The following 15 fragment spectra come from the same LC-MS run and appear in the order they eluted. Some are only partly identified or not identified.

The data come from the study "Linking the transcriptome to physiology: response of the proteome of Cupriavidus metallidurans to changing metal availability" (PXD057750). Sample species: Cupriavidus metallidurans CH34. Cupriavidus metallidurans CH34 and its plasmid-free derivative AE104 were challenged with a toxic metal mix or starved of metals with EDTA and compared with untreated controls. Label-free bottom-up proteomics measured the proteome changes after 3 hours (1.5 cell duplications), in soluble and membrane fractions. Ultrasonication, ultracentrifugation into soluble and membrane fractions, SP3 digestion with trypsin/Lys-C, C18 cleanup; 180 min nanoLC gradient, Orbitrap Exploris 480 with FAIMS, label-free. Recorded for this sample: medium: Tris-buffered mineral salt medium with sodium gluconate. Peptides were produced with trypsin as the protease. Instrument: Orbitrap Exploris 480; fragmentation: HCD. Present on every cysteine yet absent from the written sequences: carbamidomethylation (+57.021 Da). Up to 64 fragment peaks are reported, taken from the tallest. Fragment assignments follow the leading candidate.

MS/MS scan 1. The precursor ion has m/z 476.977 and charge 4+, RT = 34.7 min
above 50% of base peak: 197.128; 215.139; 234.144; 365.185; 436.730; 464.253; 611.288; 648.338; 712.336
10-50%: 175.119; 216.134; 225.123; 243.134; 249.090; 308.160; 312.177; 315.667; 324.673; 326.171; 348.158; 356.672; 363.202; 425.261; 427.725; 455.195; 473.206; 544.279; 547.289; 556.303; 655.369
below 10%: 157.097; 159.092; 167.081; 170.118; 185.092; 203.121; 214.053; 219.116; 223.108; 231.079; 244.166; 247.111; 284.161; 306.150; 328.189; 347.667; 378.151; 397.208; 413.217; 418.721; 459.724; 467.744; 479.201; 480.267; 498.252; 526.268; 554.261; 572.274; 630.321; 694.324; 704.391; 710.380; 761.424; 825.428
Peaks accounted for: 175.119 y1, 312.177 y2, 498.252 y3, 216.134 a2, 159.092 Imm-W
First choice: DKQSNEFKEATEWHR - 60% / another sequence or form - 40%

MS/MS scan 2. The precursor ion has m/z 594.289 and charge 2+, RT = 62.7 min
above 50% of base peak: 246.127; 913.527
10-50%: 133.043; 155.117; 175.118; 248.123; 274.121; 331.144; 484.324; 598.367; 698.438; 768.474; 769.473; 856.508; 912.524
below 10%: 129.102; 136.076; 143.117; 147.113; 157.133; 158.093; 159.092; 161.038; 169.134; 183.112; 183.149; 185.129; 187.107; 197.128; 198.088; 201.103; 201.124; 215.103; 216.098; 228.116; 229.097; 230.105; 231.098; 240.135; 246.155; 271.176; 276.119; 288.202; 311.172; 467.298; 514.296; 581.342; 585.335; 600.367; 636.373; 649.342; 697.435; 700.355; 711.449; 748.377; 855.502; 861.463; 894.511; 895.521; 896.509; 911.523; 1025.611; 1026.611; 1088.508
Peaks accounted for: 175.118 y1, 288.202 y2, 514.296 y4, 585.335 y5, 700.355 y6, 1088.508 y9, 215.103 b2, 158.093 y1-17, 271.176 y2-17, 187.107 a2, 159.092 Imm-W
First choice: VDSWDAPEIR - 90%
Theoretical neutral mass: 1186.5619 Da; Explained intensity: 8%; Bonds covered: 7 of 9
Another precursor seems to contribute: CLGSAVNPVLR (2+, m/z 593.32): 274.121 b2, 331.144 b3, 484.324 y4, 598.367 y5, 697.435 y6, 768.474 y7, 855.502 y8, 912.524 y9, 1025.611 y10

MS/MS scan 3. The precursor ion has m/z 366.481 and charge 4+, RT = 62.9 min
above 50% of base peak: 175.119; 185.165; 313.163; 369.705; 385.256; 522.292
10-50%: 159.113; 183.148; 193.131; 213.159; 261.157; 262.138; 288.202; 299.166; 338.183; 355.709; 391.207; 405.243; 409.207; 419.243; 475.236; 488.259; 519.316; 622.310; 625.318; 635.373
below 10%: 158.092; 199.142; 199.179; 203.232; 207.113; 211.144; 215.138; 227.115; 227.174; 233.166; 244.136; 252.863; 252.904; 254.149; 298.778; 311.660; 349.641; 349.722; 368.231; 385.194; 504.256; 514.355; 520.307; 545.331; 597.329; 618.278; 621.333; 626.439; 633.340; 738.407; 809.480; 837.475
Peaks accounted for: 175.119 y1, 288.202 y2, 385.256 y3, 193.131 y3^2+, 626.439 y5, 244.136 b2, 391.207 b3, 488.259 b4, 625.318 b5, 313.163 b5^2+, 738.407 b6, 369.705 b6^2+, 837.475 b7, 419.243 b7^2+, 158.092 y1-17, 368.231 y3-17, 227.115 b2-17, 597.329 a5, 809.480 a7, 183.148 int PL-28, 185.165 int LV-28, 211.144 int PL, 213.159 int LV
First choice: SRFPHLVIKPLR - 99%
Theoretical neutral mass: 1461.8932 Da; Explained intensity: 59%; Bonds covered: 9 of 11

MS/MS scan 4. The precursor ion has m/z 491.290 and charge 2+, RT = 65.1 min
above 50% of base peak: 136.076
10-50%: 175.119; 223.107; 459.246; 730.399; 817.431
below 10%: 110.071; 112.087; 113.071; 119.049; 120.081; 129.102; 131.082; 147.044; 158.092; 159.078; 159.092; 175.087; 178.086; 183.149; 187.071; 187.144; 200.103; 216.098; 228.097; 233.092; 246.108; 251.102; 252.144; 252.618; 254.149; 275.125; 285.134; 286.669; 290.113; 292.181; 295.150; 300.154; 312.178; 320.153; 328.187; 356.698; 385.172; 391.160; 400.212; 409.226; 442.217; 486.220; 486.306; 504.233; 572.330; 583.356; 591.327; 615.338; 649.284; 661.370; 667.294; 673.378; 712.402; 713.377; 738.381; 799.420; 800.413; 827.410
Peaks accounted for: 175.119 y1, 486.306 y4, 583.356 y5, 292.181 y5^2+, 187.071 b2, 300.154 b3, 158.092 y1-17, 159.078 a2, 112.087 Imm-R-17
First choice: EGLVPPITR - 90%
Theoretical neutral mass: 980.5655 Da; Explained intensity: 10%; Bonds covered: 5 of 8

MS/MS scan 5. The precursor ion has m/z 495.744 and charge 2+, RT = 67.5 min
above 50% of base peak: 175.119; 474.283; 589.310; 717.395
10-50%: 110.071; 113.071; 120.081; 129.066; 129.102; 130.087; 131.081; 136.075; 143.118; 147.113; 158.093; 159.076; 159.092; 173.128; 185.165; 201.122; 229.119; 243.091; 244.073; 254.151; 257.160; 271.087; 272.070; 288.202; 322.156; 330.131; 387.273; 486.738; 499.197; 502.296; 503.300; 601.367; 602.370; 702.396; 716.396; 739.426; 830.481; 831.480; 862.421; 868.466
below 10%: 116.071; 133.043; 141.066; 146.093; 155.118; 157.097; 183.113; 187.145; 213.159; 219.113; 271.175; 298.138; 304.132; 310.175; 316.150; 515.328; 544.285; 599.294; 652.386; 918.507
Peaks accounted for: 175.119 y1, 288.202 y2, 474.283 y3, 589.310 y4, 702.396 y5, 862.421 y6, 158.093 y1-17, 271.175 y2-17, 271.087 b2-18, 272.070 b2-17, 499.197 b4-18, 486.738 p-18^2+, 133.043 Imm-C(cam), 159.092 Imm-W
First choice: QCIDWLR - 99%
Theoretical neutral mass: 989.4753 Da; Explained intensity: 29%; Bonds covered: 6 of 6
Another precursor seems to contribute: IVGVM[Oxidation]VESHLVAGR (3+, m/z 494.94): 213.159 b2, 515.328 y5, 652.386 y6, 739.426 y7, 868.466 y8

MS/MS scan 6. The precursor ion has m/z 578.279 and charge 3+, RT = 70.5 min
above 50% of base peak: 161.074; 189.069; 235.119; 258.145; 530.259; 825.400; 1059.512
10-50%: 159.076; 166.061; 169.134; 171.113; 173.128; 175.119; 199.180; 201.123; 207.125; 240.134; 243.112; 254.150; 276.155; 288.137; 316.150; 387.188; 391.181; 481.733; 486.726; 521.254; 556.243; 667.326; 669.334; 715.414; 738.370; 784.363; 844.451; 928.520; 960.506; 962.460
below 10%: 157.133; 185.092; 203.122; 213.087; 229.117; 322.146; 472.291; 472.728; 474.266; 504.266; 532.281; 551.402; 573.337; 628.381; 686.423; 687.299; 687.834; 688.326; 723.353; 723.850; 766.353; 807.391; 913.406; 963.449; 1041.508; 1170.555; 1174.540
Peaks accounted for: 276.155 y2, 391.181 y3, 504.266 y4, 667.326 y5, 738.370 y6, 825.400 y7, 962.460 y8, 481.733 y8^2+, 1059.512 y9, 530.259 y9^2+, 1174.540 y10, 687.834 y12^2+, 723.353 y13^2+, 189.069 b2, 288.137 b3, 258.145 y2-18, 807.391 y7-18, 472.728 y8-18^2+, 1041.508 y9-18, 521.254 y9-18^2+, 161.074 a2, 159.076 int AS, 171.113 int VA, 173.128 int SL-28, 185.092 int DP-28, 201.123 int SL, 207.125 int PH-28, 213.087 int DP, 229.117 int LD, 235.119 int PH, 316.150 int SLD, 387.188 int ASLD, 669.334 int PHSAYL, 723.850 y13^2+ 13C
First choice: GMVASLDPHSAYLDEK - 99%
Theoretical neutral mass: 1731.8138 Da; Explained intensity: 72%; Bonds covered: 12 of 15
Another precursor seems to contribute: IINQLVLEGR (2+, m/z 577.85): 175.119 y1, 474.266 y4, 573.337 y5, 686.423 y6, 928.520 y8

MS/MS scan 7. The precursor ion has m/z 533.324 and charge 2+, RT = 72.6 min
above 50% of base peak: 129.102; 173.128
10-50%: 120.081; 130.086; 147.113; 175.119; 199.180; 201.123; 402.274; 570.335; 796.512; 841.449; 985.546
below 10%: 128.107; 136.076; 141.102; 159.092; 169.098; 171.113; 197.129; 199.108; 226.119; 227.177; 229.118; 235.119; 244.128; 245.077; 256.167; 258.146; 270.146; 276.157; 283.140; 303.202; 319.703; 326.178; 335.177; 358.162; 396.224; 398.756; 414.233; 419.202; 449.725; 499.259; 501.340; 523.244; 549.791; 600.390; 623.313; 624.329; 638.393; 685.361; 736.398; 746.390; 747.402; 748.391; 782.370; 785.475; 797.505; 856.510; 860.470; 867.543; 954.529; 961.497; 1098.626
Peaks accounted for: 175.119 y1, 796.512 y7, 398.756 y7^2+, 867.543 y8, 199.108 b2, 270.146 b3, 171.113 a2
First choice: TPAPVLQALR - 90%
Theoretical neutral mass: 1064.6342 Da; Explained intensity: 9%; Bonds covered: 3 of 9

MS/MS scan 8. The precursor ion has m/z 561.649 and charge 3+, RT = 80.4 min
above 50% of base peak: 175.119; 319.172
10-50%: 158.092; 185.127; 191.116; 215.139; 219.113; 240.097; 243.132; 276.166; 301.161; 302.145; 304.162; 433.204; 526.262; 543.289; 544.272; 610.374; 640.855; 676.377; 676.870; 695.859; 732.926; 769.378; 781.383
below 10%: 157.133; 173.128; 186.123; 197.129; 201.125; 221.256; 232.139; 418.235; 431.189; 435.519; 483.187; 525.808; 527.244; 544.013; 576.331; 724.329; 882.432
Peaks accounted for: 175.119 y1, 610.374 y5, 525.808 y9^2+, 576.331 y10^2+, 640.855 y11^2+, 676.377 y12^2+, 732.926 y13^2+, 219.113 b2, 158.092 y1-17, 191.116 a2
First choice: AFLAETLGNRPPQLR - 99%
Theoretical neutral mass: 1681.9264 Da; Explained intensity: 33%; Bonds covered: 7 of 14

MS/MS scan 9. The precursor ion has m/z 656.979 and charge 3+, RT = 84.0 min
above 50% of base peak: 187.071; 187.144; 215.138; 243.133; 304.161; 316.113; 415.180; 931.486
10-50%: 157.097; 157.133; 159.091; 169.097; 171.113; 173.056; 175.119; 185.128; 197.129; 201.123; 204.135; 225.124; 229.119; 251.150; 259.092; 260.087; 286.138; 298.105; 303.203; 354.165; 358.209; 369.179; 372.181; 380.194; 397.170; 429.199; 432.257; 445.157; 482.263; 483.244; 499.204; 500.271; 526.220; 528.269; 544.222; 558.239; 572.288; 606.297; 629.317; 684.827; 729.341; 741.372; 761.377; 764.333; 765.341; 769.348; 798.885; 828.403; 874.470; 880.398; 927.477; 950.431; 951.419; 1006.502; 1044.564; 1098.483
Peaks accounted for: 175.119 y1, 304.161 y2, 684.827 y10^2+, 741.372 y11^2+, 798.885 y12^2+, 173.056 b2, 260.087 b3
First choice: DGSLDIYIQYERPDER - 90%
Theoretical neutral mass: 1967.9225 Da; Explained intensity: 11%; Bonds covered: 7 of 15

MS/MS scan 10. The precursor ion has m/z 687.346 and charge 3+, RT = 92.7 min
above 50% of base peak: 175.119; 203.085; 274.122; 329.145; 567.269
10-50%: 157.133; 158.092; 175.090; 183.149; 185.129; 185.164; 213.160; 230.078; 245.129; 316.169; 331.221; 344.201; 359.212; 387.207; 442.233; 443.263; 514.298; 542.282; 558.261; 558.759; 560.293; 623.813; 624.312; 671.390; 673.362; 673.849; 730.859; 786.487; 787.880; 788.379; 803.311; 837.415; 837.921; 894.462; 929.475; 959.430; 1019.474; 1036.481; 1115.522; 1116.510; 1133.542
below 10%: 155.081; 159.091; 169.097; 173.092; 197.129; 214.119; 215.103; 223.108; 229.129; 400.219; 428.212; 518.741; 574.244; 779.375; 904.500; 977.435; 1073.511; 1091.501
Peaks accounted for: 175.119 y1, 331.221 y2, 560.293 y4, 1036.481 y8, 518.741 y8^2+, 1133.542 y9, 567.269 y9^2+, 623.813 y10^2+, 730.859 y12^2+, 787.880 y13^2+, 837.415 y14^2+, 929.475 y16^2+, 203.085 b2, 274.122 b3, 387.207 b4, 158.092 y1-17, 542.282 y4-18, 1115.522 y9-18, 1116.510 y9-17, 558.261 y9-18^2+, 558.759 y9-17^2+, 779.375 y13-17^2+, 175.090 a2, 359.212 a4, 157.133 int AL-28, 185.129 int AL, 185.164 int LV-28, 213.160 int LV, 214.119 int VN, 215.103 int DV, 230.078 int ND, 316.169 int MAL, 329.145 int VND, 428.212 int VNDV, 442.233 int LVND, 624.312 y10^2+ 13C, 788.379 y13^2+ 13C, 837.921 y14^2+ 13C
First choice: AMALVNDVIPPYTDNDRR - 99%
Theoretical neutral mass: 2059.0157 Da; Explained intensity: 75%; Bonds covered: 11 of 17

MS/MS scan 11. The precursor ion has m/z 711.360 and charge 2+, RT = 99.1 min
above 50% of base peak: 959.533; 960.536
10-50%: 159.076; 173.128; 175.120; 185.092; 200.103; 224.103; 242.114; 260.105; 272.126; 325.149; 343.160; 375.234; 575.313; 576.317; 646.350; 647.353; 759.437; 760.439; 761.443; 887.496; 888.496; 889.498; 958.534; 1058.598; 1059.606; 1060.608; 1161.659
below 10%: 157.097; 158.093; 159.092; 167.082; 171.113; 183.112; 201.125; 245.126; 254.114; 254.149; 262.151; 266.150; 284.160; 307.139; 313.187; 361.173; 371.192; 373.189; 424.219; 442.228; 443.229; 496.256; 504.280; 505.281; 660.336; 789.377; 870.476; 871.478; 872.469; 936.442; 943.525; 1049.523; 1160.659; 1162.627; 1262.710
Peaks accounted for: 175.120 y1, 660.336 y6, 789.377 y7, 936.442 y8, 1049.523 y9, 1162.627 y10, 260.105 b2, 373.189 b3, 158.093 y1-17
First choice: MQLLFEEGGEIR - 90%
Theoretical neutral mass: 1420.7021 Da; Explained intensity: 9%; Bonds covered: 6 of 11

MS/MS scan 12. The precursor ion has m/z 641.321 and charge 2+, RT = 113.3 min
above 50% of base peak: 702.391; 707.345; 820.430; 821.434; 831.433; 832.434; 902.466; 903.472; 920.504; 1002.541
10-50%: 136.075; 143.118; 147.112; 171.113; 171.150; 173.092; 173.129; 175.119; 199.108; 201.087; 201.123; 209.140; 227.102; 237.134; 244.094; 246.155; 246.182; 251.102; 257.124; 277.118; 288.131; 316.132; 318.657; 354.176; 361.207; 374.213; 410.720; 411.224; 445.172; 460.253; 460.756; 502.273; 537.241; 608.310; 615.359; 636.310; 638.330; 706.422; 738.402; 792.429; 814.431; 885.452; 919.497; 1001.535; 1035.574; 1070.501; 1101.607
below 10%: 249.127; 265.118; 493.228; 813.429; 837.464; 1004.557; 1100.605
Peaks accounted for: 147.112 y1, 246.182 y2, 361.207 y3, 738.402 y6, 837.464 y7, 316.132 b3, 445.172 b4, 410.720 y7-17^2+, 288.131 a3, 136.075 Imm-Y
First choice: [Gln->pyro-Glu]-QGFEVTYLDVK - 90%
Theoretical neutral mass: 1280.6289 Da; Explained intensity: 10%; Bonds covered: 6 of 10
Another precursor seems to contribute: HVGDQVALVVAESLQQAR (3+, m/z 640.68): 175.119 y1, 237.134 b2, 246.155 y2, 374.213 y3, 502.273 y4, 537.241 b5, 615.359 y5, 636.310 b6, 702.391 y6, 707.345 b7, 820.430 b8, 831.433 y7, 902.466 y8, 919.497 b9, 1001.535 y9, 1100.605 y10

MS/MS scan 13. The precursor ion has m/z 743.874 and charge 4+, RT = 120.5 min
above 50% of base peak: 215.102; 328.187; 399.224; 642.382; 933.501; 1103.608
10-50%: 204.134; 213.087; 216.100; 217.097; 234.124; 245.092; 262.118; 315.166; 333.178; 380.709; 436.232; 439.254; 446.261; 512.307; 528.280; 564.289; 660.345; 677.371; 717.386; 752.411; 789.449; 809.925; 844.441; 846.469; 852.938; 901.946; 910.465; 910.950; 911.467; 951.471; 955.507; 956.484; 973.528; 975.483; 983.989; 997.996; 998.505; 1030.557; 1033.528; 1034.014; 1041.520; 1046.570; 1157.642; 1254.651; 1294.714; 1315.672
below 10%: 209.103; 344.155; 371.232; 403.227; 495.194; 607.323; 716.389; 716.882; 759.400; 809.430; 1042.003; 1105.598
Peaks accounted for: 403.227 y3, 759.400 y6, 973.528 y8, 1157.642 y10, 1294.714 y11, 716.389 y12^2+, 997.996 y17^2+, 1033.528 y18^2+, 209.103 b2, 436.232 b5, 564.289 b6, 677.371 b7, 955.507 y8-18, 660.345 b7-17, 380.709 b8-18^2+, 1042.003 b20-18^2+, 998.505 y17^2+ 13C
First choice: HAAGVQLTEAGQACFHHALTILQDVER - 90%
Theoretical neutral mass: 2971.4723 Da; Explained intensity: 15%; Bonds covered: 12 of 26

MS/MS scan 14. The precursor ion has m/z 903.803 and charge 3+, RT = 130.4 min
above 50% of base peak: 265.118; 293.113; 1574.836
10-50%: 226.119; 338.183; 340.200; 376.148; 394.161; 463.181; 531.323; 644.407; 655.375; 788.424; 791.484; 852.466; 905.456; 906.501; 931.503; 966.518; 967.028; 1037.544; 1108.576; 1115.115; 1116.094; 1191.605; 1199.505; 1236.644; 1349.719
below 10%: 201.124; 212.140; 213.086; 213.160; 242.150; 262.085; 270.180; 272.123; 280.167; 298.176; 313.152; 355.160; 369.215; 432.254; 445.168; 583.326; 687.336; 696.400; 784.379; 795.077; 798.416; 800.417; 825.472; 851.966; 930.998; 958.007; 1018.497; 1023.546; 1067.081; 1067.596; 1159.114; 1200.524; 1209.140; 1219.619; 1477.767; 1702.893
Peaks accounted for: 432.254 y4, 531.323 y5, 644.407 y6, 791.484 y7, 906.501 y8, 1037.544 y9, 1108.576 y10, 1236.644 y11, 1349.719 y12, 1477.767 y14, 1574.836 y15, 851.966 y16^2+, 930.998 y18^2+, 966.518 y19^2+, 1115.115 y22^2+, 1209.140 y24^2+, 293.113 b2, 394.161 b3, 1219.619 y11-17, 958.007 y19-17^2+, 376.148 b3-18, 463.181 b4-18, 265.118 a2, 201.124 int SI, 213.160 int LV, 226.119 int PGA, 242.150 int IQ, 272.123 int SPS, 280.167 int PSI-18, 298.176 int PSI, 369.215 int PSIA, 852.466 y16^2+ 13C, 931.503 y18^2+ 13C, 967.028 y19^2+ 13C
First choice: YETSPSIAGTKPGAIQAMDFLVTGVR - 99%
Theoretical neutral mass: 2708.3844 Da; Explained intensity: 69%; Bonds covered: 17 of 25

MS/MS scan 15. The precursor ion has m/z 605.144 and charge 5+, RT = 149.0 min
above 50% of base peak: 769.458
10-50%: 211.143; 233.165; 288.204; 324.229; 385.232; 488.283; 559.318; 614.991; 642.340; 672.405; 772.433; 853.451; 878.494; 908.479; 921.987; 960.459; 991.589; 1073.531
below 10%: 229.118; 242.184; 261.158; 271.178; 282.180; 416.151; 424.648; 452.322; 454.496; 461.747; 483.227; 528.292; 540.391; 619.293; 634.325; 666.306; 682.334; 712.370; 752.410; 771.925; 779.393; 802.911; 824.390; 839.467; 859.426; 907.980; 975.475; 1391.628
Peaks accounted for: 288.204 y2, 488.283 y4, 559.318 y5, 672.405 y6, 769.458 y7, 385.232 y7^2+, 282.180 b3, 271.178 y2-17, 211.143 int PL, 324.229 int PLL, 452.322 int PLLK
First choice: LAPLLKPDDVIWIHDYHLIPLAAELR - 60% / another sequence or form - 40%